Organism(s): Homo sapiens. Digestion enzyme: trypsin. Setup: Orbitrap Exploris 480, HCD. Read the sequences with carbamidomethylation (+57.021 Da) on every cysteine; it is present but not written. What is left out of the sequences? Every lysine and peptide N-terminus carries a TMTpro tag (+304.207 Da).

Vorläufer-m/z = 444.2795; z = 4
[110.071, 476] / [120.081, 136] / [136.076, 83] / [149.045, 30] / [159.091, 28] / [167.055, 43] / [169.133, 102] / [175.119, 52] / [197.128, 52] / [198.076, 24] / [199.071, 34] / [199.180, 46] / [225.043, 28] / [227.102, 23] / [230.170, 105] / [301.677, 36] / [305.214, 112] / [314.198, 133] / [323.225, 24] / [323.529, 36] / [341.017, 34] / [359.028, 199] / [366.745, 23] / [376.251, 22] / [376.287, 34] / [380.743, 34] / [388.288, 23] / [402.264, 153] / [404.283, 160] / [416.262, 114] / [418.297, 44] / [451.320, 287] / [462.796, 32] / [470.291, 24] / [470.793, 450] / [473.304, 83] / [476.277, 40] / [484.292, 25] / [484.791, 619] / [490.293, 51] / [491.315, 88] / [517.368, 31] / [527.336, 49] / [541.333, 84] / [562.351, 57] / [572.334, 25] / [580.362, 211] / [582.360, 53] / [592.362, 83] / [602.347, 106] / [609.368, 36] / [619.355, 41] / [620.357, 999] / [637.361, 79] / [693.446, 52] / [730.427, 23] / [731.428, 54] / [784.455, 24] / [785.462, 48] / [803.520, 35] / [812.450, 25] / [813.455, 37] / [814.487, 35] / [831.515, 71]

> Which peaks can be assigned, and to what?
451.320 y1 +K | 580.362 y2 +E | 693.446 y3 +I | 380.743 b3++ +RLW | 831.515 b4 +A | 416.262 b4++ | 484.791 b5++ +H | 323.529 b5+++ | 541.333 b6++ +L | 562.351 y2-H2O | 814.487 b4-NH3 | 476.277 b5-NH3++ | 803.520 a4 | 110.071 imm H | 159.091 imm W | 305.214 intact tag

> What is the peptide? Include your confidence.
RLWAHLIEK, probability 99%

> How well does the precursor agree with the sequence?
-1.2 ppm, based on a calculated m/z of 444.2800.

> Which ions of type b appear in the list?
b3, b4, b5 and b6.

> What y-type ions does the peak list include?
y1, y2 and y3.

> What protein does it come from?
Methylmalonyl-CoA mutase, mitochondrial (MMUT, P22033), residues 327 to 335.